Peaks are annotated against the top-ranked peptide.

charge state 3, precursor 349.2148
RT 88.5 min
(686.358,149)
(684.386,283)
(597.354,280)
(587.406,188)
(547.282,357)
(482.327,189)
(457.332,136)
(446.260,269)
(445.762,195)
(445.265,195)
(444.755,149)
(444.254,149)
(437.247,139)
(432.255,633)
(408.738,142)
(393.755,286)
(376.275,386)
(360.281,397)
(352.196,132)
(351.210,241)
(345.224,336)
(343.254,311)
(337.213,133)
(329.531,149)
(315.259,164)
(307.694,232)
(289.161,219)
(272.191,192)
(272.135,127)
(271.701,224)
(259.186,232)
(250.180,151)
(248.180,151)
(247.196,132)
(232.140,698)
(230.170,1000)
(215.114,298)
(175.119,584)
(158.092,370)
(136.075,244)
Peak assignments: {"y1 +R": 175.119, "y2 +G": 232.140, "y3 +L": 345.224, "y4 +S": 432.255, "y5 +D": 547.282, "y6++ +R": 352.196, "b1 +(tmt)-L": 343.254, "b2++ +R": 250.180, "b3++ +D": 307.694, "b4++ +S": 351.210, "y1-NH3": 158.092, "y2-NH3": 215.114, "y6-NH3": 686.358, "b2-NH3": 482.327, "b3-NH3": 597.354, "b4-NH3": 684.386, "a1": 315.259, "RD internal": 272.135, "intact tag": 230.170}
Sequence: (tmt)-LRDSLGR
Posterior probability: 99%
Other possibilities: nothing close
Matched intensity: 60%
Bond coverage: 6 of 6
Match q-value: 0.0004
Precursor neutral mass: 1044.623 Da

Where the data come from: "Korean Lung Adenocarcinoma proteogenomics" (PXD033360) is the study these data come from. Organism(s): Homo sapiens. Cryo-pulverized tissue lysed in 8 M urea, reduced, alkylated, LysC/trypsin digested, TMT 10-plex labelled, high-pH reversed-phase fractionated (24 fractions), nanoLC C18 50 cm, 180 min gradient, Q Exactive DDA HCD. Conditions of this sample: material: lung tissue; clinical group: never-smoker lung adenocarcinoma without EGFR or ALK alteration; extract: tryptic peptides, high-pH reversed-phase fraction, global proteome; fraction: 20. Proteins were proteolysed with trypsin. Note that the data were acquired on Q Exactive with HCD fragmentation.